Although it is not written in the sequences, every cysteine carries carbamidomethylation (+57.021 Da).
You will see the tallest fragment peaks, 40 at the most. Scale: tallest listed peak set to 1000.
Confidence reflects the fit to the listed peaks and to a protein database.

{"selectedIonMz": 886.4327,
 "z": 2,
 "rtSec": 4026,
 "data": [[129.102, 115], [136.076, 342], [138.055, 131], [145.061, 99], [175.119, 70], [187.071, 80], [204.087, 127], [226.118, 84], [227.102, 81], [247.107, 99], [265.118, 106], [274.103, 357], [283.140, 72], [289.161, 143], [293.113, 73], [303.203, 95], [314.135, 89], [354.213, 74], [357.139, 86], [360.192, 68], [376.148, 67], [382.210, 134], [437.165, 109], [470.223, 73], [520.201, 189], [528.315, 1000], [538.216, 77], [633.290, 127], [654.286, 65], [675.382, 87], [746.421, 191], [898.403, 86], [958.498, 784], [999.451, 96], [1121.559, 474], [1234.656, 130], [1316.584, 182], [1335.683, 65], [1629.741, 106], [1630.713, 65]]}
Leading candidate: SGEYTIYPDAFPQGVK
Confidence in the match: very high
Alternatives: none
PTMs: none
Formula: C82H118N18O26
Precursor mass error: +2.5 ppm
Intensity explained: 76%
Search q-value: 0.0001
Measured neutral mass: 1770.851 Da
Annotated peaks: y1-H2O 129.102, imm(Y) 136.076, b2 145.061, int(GE) 187.071, int(PQ) 226.118, int(YT-H2O) 247.107, int(YT) 265.118, b3 274.103, int(PQG) 283.140, int(EY) 293.113, y3 303.203, int(YPD) 376.148, int(PQGV) 382.210, b4 437.165, b5-H2O 520.201, y5 528.315, b5 538.216, b6-H2O 633.290, y6 675.382, y7 746.421, y9 958.498, y10 1121.559, y11 1234.656, y12 1335.683

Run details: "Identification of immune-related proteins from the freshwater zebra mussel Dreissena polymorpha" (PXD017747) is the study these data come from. The biological source of the sample is Dreissena polymorpha. Proteolysis: trypsin. Spectra from Q Exactive HF.